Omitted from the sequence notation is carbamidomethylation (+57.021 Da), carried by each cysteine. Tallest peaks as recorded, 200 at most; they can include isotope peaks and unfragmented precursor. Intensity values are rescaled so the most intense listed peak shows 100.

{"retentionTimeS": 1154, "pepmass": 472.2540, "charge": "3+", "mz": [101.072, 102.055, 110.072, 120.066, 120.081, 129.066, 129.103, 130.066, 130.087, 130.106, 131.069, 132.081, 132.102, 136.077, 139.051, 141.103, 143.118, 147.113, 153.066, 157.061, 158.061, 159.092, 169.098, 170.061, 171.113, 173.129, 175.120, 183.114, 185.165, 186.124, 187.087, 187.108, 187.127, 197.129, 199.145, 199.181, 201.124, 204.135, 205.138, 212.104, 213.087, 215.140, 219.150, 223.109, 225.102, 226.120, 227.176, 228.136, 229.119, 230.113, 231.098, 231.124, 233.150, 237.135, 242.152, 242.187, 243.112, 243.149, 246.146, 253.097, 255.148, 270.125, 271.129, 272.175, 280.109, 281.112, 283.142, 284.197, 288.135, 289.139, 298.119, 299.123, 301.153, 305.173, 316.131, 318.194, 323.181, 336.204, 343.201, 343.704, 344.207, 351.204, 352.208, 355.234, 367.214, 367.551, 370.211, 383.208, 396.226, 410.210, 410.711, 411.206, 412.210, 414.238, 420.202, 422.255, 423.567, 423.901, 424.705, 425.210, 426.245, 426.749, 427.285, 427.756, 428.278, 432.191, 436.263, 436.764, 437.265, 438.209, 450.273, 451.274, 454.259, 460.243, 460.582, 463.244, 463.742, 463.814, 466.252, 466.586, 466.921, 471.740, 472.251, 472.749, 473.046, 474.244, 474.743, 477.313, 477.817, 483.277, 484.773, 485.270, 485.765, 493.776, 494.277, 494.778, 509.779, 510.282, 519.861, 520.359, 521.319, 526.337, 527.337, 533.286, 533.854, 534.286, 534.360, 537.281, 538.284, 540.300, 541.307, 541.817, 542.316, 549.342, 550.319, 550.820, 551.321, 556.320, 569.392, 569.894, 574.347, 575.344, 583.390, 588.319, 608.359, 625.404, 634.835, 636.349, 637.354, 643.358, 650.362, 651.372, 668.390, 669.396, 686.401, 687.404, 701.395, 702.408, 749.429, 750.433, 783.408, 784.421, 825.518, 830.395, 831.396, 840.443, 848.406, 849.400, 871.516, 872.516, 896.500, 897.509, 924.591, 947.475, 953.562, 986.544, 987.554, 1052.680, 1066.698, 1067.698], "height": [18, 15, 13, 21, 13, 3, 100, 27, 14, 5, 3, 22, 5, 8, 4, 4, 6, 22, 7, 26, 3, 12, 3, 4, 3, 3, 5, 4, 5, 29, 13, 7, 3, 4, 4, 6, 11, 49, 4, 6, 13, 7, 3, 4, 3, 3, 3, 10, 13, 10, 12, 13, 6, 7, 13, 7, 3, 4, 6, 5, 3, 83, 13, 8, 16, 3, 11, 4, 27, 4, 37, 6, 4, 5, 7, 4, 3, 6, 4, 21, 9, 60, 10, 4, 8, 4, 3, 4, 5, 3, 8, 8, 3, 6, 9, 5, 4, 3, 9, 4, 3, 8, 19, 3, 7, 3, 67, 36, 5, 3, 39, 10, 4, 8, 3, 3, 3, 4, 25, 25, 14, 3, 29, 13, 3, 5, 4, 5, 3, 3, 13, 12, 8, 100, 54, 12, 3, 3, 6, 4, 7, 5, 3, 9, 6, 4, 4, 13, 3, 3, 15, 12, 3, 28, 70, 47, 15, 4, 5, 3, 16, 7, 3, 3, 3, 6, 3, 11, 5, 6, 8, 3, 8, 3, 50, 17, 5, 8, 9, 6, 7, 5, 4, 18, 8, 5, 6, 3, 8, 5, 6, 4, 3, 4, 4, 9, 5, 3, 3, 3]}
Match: EWLDGKHVVFGK, 99%
Mods: none; Molecular formula: C67H99N17O17; Calculated monoisotopic mass: 1413.7405 Da; Bond coverage: 10 of 11; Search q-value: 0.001; Protein match: Peptidyl-prolyl cis-trans isomerase A (PPIA, P62937); Taxon: Homo sapiens; Observed mass: 1413.740 Da
Fragment matches: 102.055 a1; 110.072 H immonium; 120.081 F immonium; 129.103 y1-H2O; 130.087 y1-NH3; 130.106 y1-H2O M+1; 147.113 y1; 159.092 W immonium; 186.124 y2-H2O; 187.108 y2-NH3; 187.127 y2-H2O M+1; 199.145 internal VV; 201.124 internal LD-CO; 204.135 y2; 205.138 y2 M+1; 229.119 internal LD; 237.135 internal HV; 288.135 a2; 289.139 a2 M+1; 298.119 b2-H2O; 299.123 b2-H2O M+1; 301.153 internal DGK; 316.131 b2; 336.204 internal HVV; 343.704 y6++; 344.207 y6++ M+1; 351.204 y3; 352.208 y3 M+1; 367.214 y10+++; 367.551 y10+++ M+1; 411.206 b3-H2O; 412.210 b3-H2O M+1; 414.238 internal LDGK; 422.255 internal GKHV; 424.705 b7-H2O++; 425.210 b7-H2O++ M+1; 436.263 y8++; 436.764 y8++ M+1; 437.265 y8++ M+2; 438.209 internal DGKH; 450.273 y4; 451.274 y4 M+1; 466.252 precursor-H2O+++; 466.586 precursor-H2O+++ M+1; 466.921 precursor-H2O+++ M+2; 474.244 b8-H2O++; 474.743 b8-H2O++ M+1; 483.277 internal HVVF; 484.773 y9-H2O++; 493.776 y9++; 494.277 y9++ M+1; 494.778 y9++ M+2; 549.342 y5; 550.319 y10++; 550.820 y10++ M+1; 551.321 y10++ M+2; 643.358 y11++; 686.401 y6; 687.404 y6 M+1; 848.406 b7-H2O; 871.516 y8; 872.516 y8 M+1; 947.475 b8-H2O; 986.544 y9; 987.554 y9 M+1

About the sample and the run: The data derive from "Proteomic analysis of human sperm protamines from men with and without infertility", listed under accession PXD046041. Sampled organism(s): Homo sapiens. Sample details: material: sperm; extract: acid-extracted protamines, gel bands of protamine 1 and 2. Peptides were generated by digestion with trypsin. Data were collected on Orbitrap Fusion Lumos.